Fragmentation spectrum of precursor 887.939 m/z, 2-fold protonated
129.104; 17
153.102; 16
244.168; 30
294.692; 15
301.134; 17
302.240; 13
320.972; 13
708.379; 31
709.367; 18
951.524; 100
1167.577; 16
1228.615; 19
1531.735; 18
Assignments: 244.168 y2 | 951.524 y10 | 1228.615 y12 | 129.104 y1-H2O
Ranking:
1. MGGMVANYPGPDKAAAPK, probability 0.60
Measured neutral mass: 1773.863 Da

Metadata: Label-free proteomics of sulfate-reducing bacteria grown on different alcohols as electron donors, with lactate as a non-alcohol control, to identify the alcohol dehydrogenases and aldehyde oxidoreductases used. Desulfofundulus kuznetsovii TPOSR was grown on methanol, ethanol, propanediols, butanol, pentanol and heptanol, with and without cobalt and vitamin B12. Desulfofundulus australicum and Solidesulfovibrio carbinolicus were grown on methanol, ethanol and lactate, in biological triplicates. The peptides come from proteins digested with trypsin. MS2 spectra: HCD, acquired on Orbitrap Exploris 480.